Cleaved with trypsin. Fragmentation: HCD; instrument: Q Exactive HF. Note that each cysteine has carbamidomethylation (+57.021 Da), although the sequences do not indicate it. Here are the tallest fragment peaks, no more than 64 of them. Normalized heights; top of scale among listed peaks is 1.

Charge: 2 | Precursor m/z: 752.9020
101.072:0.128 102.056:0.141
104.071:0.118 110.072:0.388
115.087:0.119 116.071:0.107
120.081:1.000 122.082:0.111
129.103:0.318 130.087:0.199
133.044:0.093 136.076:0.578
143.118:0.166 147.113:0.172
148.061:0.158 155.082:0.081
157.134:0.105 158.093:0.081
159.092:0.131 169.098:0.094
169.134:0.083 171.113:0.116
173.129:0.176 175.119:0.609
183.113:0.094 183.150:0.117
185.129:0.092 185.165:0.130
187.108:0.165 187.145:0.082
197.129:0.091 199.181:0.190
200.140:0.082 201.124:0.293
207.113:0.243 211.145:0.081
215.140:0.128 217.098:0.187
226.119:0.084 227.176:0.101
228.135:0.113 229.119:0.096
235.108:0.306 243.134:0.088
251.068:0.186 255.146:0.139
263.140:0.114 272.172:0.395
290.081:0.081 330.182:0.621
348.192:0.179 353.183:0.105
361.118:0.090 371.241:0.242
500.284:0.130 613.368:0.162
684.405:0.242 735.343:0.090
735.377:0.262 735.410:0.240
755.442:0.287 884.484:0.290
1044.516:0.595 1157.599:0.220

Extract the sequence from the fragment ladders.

Given a precursor m/z of 752.9020 and a charge of 2+, the neutral mass equals 1503.789 Da.

y series, C-terminal end first, starting from the mass of water plus a proton (19.018):
y1 175.119: +156.101 = R
y2 272.172: +97.053 = P
y3 371.241: +99.069 = V
y4 500.284: +129.043 = E
y5 613.368: +113.084 = L/I
y6 684.405: +71.037 = A
y7 755.442: +71.037 = A
y8 884.484: +129.042 = maybe E
y9 1044.516: +160.032 = C(+57.02)
y10 1157.599: +113.083 = L/I
From the final y ion to the full peptide (MH+): 347.20 = a gap (residues unknown)

b series from the N-terminal end, starting value H+ (1.007):
b2 235.108: +234.101 = maybe A + Y, or F + S, or H + P; order not shown
b3 348.192: +113.084 = L/I

The steps fix (234.101 Da)LLC(129.042 Da)AALEVPR, where a mass stands for residues that they leave open. Read L as L or I.

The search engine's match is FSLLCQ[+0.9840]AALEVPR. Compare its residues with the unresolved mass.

Gap 234.101 -> FS (234.100)
Gap 129.042 -> Q[+0.9840] (129.043)
The whole peptide comes to 1503.776 Da, against 1503.789 measured.

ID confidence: 0.99
Labelled peaks:
imm E: 102.056
imm F: 120.081
imm C(cam): 133.044
internal AL-CO: 157.134
y1-NH3+: 158.093
internal VP-CO: 169.134
internal SL-CO: 173.129
y1+: 175.119
internal SL-H2O: 183.113
internal AL: 185.129
internal VP: 197.129
internal LL-CO: 199.181
internal SL: 201.124
a2+: 207.113
internal LE-CO: 215.140
b2-H2O+: 217.098
internal LL: 227.176
internal EV: 229.119
b2+: 235.108
internal LE: 243.134
y2-NH3+: 255.146
y2+: 272.172
internal CQ[+0.9840]: 290.081
b3-H2O+: 330.182
b3+: 348.192
internal CQ[+0.9840]A: 361.118
y3+: 371.241
y4+: 500.284
y5+: 613.368
y6+: 684.405
y7+: 755.442
y8+: 884.484
y9+: 1044.516
y10+: 1157.599